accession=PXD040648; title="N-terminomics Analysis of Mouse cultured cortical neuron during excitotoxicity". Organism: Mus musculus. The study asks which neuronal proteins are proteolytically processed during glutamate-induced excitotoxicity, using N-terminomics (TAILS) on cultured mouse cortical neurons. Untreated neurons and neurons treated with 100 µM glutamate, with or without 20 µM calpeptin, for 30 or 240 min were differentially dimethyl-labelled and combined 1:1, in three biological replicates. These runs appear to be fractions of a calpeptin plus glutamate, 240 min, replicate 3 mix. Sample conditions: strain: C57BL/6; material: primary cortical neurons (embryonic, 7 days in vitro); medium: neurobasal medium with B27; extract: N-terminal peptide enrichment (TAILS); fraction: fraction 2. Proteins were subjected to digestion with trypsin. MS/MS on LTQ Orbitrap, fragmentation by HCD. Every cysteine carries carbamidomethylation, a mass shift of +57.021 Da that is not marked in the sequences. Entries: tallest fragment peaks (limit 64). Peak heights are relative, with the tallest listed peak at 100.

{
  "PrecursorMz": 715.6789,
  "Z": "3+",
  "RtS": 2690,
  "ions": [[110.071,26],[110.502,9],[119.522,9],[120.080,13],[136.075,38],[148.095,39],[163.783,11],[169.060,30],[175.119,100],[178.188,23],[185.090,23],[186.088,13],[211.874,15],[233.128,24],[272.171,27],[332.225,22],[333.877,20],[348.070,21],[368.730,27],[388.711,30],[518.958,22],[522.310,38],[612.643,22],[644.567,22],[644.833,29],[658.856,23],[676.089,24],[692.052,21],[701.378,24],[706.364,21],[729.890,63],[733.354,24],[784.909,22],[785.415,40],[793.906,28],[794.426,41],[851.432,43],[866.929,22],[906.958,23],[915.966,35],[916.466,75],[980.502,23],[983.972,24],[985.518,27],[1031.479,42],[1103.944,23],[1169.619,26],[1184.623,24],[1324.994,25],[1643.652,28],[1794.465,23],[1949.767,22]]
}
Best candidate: EGQEDQGLTK(me2)DYGSSPLHR (highly likely)
Calculated mass: 2144.0134 Da | Backbone bonds with an ion: 10 of 18 | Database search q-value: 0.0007 | Observed mass: 2144.015 Da | Residues the ladder does not order: E1-Q3, T9-K10, Y12-S15, P16-H18
Peak labels: 110.071: imm(H), 136.075: imm(Y), 169.060: b2-H2O, 175.119: y1, 185.090: int(SP), 186.088: int(GQ), 522.310: y4, 644.833: y11²⁺, 701.378: y12²⁺, 729.890: y13²⁺, 784.909: y14-H2O²⁺, 785.415: y14-NH3²⁺, 793.906: y14²⁺, 851.432: y15²⁺, 906.958: y16-H2O²⁺, 915.966: y16²⁺, 916.466: y8, 1031.479: y9, 1169.619: y10-H2O